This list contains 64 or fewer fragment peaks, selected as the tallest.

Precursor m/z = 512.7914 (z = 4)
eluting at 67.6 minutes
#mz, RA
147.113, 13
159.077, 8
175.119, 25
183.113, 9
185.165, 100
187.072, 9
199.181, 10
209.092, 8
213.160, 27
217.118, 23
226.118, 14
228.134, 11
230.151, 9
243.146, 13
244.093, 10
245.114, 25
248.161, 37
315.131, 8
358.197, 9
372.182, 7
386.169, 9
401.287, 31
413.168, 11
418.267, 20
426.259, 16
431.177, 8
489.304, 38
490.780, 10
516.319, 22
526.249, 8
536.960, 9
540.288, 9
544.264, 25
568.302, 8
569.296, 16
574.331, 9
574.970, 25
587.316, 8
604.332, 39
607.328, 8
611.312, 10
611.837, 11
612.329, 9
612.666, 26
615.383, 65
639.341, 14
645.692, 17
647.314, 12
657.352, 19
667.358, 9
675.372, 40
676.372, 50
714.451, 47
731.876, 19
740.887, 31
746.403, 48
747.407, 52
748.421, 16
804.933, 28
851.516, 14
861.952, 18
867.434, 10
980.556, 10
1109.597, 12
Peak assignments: 175.119 y1+, 185.165 a2+, 213.160 b2+, 228.134 int(IN), 243.146 int(NK), 401.287 y3+, 426.259 y7++, 490.780 y8++, 516.319 y4+, 536.960 y13+++, 574.970 y14+++, 611.837 y10++, 612.666 y15+++, 615.383 y5+, 645.692 y16+++, 667.358 y11-H2O++, 676.372 y11++, 714.451 y6+, 731.876 y12-H2O++, 740.887 y12++, 804.933 y13++, 851.516 y7+, 861.952 y14++, 980.556 y8+, 1109.597 y9+
Suggested sequence: IVINKEELEEHVVDLLR - near certain, 99%
PTMs: none
Chemical formula: C91H154N24O29
Monoisotopic mass: 2047.1314 Da
Mass error: +2.5 ppm
Cleavages seen: 15 of 16
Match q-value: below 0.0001
Neutral mass: 2047.136 Da
Residues the ladder does not order: none

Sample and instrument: The sample was sourced from Maribacter sp. MAR_2009_72. Sample conditions: strain: MAR_2009_72 (DSM 29384); material: cells; medium: HaHa_100V with 0.3 g/L casamino acids; treatment: galactose; dose: 2 g/L; time: harvest at OD600 0.25. Protease used: trypsin. How were the spectra acquired? On Q Exactive HF, using HCD.